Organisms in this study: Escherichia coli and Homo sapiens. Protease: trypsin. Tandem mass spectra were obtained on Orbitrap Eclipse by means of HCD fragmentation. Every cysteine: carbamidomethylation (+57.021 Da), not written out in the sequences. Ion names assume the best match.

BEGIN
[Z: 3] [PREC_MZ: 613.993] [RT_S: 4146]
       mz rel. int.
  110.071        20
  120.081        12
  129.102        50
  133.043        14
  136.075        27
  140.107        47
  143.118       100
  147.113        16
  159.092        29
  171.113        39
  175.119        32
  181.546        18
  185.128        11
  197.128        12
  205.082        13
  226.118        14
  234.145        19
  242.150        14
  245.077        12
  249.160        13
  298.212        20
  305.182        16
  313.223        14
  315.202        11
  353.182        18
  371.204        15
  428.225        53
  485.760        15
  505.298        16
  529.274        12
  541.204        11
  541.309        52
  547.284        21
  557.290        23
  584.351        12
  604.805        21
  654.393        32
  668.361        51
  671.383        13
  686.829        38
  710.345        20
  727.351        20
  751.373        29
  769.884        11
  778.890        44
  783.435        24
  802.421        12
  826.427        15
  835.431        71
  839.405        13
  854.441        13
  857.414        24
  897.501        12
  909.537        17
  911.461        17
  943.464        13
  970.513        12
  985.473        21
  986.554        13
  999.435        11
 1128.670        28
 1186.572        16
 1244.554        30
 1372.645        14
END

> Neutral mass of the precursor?
Evaluating 3 × (m/z − 1.00728) gives 1838.957 Da.

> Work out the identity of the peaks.
147.113 -> y1 +K | 234.145 -> y2 +S | 371.204 -> y3 +H | 428.225 -> y4 +G | 541.309 -> y5 +L | 654.393 -> y6 +L | 783.435 -> y7 +E | 943.464 -> y8 +C | 1244.554 -> y11 +GDE | 1372.645 -> y12 +K | 686.829 -> y12^2 | 778.890 -> y13^2 +K(+56.03) | 835.431 -> y14^2 +L | 557.290 -> y14^3 | 171.113 -> b2 +GI | 897.501 -> b8 | 529.274 -> b9^2 +C | 1186.572 -> b10 +E | 129.102 -> y1-H2O | 769.884 -> y13-H2O^2 | 826.427 -> y14-H2O^2 | 143.118 -> a2 | 245.077 -> DE internal | 298.212 -> LK(+56.03) internal | 313.223 -> K(+56.03)K internal | 110.071 -> H immonium | 133.043 -> C(cam) immonium

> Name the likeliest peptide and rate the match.
GILK(+56.03)KGDECELLGHSK
Probability: 0.90